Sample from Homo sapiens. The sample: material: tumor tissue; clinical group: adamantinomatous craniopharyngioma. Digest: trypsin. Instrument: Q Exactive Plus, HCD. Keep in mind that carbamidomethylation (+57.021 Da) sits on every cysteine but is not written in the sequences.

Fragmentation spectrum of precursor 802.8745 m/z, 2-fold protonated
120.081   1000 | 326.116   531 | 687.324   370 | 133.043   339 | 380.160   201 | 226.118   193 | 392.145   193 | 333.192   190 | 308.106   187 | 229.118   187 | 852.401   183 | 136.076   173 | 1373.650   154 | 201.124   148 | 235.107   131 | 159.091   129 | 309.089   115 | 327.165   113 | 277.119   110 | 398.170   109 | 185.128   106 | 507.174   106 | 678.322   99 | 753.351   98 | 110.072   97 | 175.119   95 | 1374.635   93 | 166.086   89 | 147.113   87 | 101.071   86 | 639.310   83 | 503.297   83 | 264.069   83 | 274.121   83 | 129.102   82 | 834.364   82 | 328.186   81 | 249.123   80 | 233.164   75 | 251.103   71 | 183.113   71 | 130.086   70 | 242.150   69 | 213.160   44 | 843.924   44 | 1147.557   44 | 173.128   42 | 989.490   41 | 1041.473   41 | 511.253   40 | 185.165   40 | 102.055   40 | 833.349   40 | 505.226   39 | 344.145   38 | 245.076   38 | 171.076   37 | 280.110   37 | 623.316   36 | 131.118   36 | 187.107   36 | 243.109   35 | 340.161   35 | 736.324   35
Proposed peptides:
1) YSFLQNPQTSLCF, 99%
Mods: only the fixed ones; Molecular formula: C73H105N17O22S; Matched intensity: 45%; Precursor neutral mass: 1603.734 Da; Residues whose order the peaks leave open: Y1-S2, P7-L11
Peaks accounted for: y1 166.086 | y2 326.116 | y7 852.401 | b2 251.103 | b3 398.170 | b4 511.253 | b5 639.310 | b6 753.351 | y2-18 308.106 | b3-18 380.160 | b6-17 736.324 | int PQT 327.165 | int QNP 340.161 | imm(Q) 101.071 | imm(F) 120.081 | imm(C(cam)) 133.043 | imm(Y) 136.076